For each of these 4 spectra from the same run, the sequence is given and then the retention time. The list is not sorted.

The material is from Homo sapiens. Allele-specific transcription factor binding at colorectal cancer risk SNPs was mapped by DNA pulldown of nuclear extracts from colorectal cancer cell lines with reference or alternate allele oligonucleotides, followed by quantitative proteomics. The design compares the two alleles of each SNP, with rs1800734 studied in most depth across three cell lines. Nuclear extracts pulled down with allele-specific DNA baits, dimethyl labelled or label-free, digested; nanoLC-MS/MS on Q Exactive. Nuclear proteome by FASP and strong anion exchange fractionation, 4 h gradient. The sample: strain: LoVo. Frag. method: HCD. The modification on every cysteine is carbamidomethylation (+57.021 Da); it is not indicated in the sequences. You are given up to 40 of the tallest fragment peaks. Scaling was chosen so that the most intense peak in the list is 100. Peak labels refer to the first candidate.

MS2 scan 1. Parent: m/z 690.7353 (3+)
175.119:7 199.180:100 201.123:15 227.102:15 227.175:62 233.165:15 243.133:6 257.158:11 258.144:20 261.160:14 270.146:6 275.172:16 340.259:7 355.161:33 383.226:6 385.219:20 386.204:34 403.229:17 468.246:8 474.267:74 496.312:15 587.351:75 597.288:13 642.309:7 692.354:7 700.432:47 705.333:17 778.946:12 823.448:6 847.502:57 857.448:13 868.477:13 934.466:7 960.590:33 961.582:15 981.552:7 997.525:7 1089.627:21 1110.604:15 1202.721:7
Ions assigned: {"y2+ +QK": 275.172, "y3+ +Q": 403.229, "y4+ +A": 474.267, "y5+ +L": 587.351, "y6+ +L": 700.432, "y7+ +F": 847.502, "y8+ +L": 960.590, "y9+ +E": 1089.627, "y10+ +L": 1202.721, "y13++ +PEQ": 778.946, "b2+ +II": 227.175, "b3+ +L": 340.259, "b8+": 868.477, "b9+ +L": 981.552, "b10+ +E": 1110.604, "y2-H2O+": 257.158, "y2-NH3+": 258.144, "y3-H2O+": 385.219, "y3-NH3+": 386.204, "y15-NH3++": 857.448, "b5-H2O+": 496.312, "a2+": 199.180, "int. LS": 201.123, "int. PE": 227.102, "int. LF-CO": 233.165, "int. LE": 243.133, "int. LF": 261.160, "int. PEQ": 355.161, "int. PEQL": 468.246, "int. PEQLE": 597.288}
Possible peptides: {"IILSSPEQLELFLLAQQK": "99%"}
Recorded at 212.6 min

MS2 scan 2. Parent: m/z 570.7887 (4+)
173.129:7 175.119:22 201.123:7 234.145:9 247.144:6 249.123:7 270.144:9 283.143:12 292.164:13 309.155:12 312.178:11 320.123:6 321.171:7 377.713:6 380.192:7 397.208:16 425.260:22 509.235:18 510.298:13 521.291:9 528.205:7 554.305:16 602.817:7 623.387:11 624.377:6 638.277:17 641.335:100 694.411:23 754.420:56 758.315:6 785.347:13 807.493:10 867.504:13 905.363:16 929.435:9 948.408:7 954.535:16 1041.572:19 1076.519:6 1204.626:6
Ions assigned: {"y1+ +R": 175.119, "y2+ +H": 312.178, "y3+ +I": 425.260, "y4+ +E": 554.305, "y5+ +S": 641.335, "y5++": 321.171, "y6+ +I": 754.420, "y6++": 377.713, "y7+ +L": 867.504, "y8+ +S": 954.535, "y9+ +S": 1041.572, "y9++": 521.291, "y10+ +Y": 1204.626, "y10++": 602.817, "b2+ +YK": 292.164, "b8+": 929.435, "int. SL-CO": 173.129, "int. SL": 201.123, "int. PPN": 309.155, "int. EIH": 380.192, "int. PPNAE": 509.235, "int. PPNAEE": 638.277}
Possible peptides: {"YKPPNAEEFYSSLISEIHR": "99%"}
Recorded at 160.3 min

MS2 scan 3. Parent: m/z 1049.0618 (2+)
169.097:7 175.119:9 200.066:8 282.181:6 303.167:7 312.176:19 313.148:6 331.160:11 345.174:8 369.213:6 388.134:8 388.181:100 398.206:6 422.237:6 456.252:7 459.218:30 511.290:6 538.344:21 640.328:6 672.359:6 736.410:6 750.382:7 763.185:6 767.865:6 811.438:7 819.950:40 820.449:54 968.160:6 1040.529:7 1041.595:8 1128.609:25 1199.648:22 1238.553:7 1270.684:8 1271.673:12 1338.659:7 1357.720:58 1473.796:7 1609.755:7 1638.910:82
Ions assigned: {"y1+ +R": 175.119, "y2+ +H": 312.176, "y4+ +LI": 538.344, "y9+": 1128.609, "y10+ +A": 1199.648, "y11+ +A": 1270.684, "y12+ +S": 1357.720, "y15++ +PAI": 819.950, "b3+ +(+43.01)-SSL": 331.160, "b4+ +G": 388.181, "b5+ +A": 459.218, "y15-NH3++": 811.438, "b2-H2O+": 200.066, "b3-H2O+": 313.148, "a3+": 303.167, "int. AP": 169.097, "int. PAI": 282.181, "int. PAIS": 369.213, "y15++ isotope": 820.449}
Possible peptides: {"(+43.01)-SSLGAPAISAASFLQDLIHR": "99%"}
Recorded at 225.1 min

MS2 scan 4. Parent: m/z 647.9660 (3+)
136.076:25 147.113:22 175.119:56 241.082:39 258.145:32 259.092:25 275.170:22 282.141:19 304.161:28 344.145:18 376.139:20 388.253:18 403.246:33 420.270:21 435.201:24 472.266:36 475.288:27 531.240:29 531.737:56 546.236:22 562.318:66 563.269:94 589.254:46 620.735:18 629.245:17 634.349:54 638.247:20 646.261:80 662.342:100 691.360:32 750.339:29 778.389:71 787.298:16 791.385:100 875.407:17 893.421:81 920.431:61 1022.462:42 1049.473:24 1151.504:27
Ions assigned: {"y1+ +K": 147.113, "y2+ +Q": 275.170, "y3+ +L": 388.253, "y4+ +S": 475.288, "y5+ +S": 562.318, "y6+ +E": 691.360, "y7+ +S": 778.389, "y8+ +D": 893.421, "y9+ +E": 1022.462, "y10+ +E": 1151.504, "b3+ +RVF": 403.246, "b4+ +C": 563.269, "b4++": 282.141, "b5+ +V": 662.342, "b6+ +E": 791.385, "b7+ +E": 920.431, "b8+ +E": 1049.473, "y2-NH3+": 258.145, "y8-H2O+": 875.407, "a5+": 634.349, "int. EE-H2O": 241.082, "int. EE": 259.092}
Possible peptides: {"RVFCVEEEDSESSLQK": "99%"}
Recorded at 34.4 min